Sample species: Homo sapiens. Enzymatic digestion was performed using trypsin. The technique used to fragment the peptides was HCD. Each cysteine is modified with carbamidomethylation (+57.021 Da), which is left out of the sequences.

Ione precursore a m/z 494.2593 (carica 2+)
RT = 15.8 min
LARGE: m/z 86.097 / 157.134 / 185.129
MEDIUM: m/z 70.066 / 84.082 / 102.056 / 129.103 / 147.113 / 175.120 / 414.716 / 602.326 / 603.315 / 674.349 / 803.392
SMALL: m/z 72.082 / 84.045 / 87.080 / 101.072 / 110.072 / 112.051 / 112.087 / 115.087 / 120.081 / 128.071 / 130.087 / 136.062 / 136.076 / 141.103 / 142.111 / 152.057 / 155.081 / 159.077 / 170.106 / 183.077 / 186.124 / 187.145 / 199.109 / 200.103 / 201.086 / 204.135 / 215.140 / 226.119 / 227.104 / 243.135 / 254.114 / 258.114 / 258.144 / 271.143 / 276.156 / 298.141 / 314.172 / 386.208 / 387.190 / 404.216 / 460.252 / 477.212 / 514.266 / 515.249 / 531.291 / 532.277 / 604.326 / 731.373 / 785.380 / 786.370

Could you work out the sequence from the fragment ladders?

From precursor m/z 494.2593 and charge 2+, the neutral mass comes to 986.504 Da.

y ladder from the C-terminus, baseline water + proton = 19.018:
y1 147.113: +128.095 = K
y2 276.156: +129.043 = E
y3 404.216: +128.060 = Q
y4 532.277: +128.061 = Q
y5 603.315: +71.038 = A
y6 674.349: +71.034 = A
y7 803.392: +129.043 = E
Remaining mass between the last y ion and MH+: 184.12 = a mass that would fit A + L/I

Take a proton (1.007) as the start and read the b series from the N-terminus:
b2 185.129: +184.122 = a mass that would fit A + L/I
b3 314.172: +129.043 = E

That gives (184.122 Da)EAAQQEK; these steps do not settle the rest.

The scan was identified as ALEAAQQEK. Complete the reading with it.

Gap 184.122 -> AL (184.121)
The peptide's calculated mass is 986.503 Da.

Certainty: near certain
Peaks accounted for: [(157.134, "a2"), (86.097, "Imm-L/I"), (185.129, "b2"), (84.082, "Imm-K-NH3"), (803.392, "y7"), (674.349, "y6"), (603.315, "y5"), (129.103, "y1-H2O"), (147.113, "y1"), (102.056, "Imm-E"), (84.045, "Imm-E-H2O"), (101.072, "Imm-Q"), (130.087, "y1-NH3"), (387.190, "y3-NH3"), (404.216, "y3"), (314.172, "b3"), (532.277, "y4"), (515.249, "y4-NH3"), (215.140, "internal LE-CO"), (785.380, "y7-H2O"), (386.208, "y3-H2O"), (243.135, "internal LE"), (514.266, "y4-H2O"), (201.086, "internal EA"), (200.103, "internal AQ"), (258.144, "y2-H2O"), (276.156, "y2"), (271.143, "internal AAQ"), (183.077, "internal EA-H2O"), (786.370, "y7-NH3")]
Likely also present: ASPEAASTPR, 2+, precursor 493.75. Ions: b2 159.077, y1 175.120, y4 460.252, y5 531.291, y6 602.326, y7 731.373